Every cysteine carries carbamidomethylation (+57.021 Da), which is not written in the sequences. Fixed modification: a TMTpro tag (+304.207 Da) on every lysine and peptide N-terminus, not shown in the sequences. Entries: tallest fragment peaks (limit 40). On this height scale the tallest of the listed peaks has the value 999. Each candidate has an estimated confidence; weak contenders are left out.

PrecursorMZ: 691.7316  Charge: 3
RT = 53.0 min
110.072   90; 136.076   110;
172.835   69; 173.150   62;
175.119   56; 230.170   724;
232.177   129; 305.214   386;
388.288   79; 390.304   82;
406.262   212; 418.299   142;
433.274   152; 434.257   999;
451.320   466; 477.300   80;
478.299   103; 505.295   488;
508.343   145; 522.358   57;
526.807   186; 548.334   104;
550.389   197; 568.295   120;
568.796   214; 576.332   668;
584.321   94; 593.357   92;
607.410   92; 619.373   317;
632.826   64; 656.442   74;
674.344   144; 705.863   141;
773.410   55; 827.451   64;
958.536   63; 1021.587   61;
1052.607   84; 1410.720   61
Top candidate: RLVYTN(+0.98)DGGEIVK, 75%
Assignments:
y(1): 451.320
y(2): 550.389
y(7): 1021.587
b(6): 1052.607
b(6)++: 526.807
b(7)++: 584.321
b(10): 1410.720
b(10)++: 705.863
b(3)-NH3: 656.442
b(9)-NH3++: 632.826
imm(Y): 136.076
cleaved tag: 305.214

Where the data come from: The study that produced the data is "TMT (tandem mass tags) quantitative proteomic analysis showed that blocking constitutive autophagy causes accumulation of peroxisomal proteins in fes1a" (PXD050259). The material is from Arabidopsis thaliana. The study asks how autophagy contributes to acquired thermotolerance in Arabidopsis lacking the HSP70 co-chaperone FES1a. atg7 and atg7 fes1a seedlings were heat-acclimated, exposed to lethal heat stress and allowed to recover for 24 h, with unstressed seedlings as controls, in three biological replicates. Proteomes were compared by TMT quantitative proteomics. Conditions of this sample: material: seedlings; medium: MS solid medium. Peptides were generated by digestion with trypsin. Spectra were acquired by HCD fragmentation; the instrument was Q Exactive HF.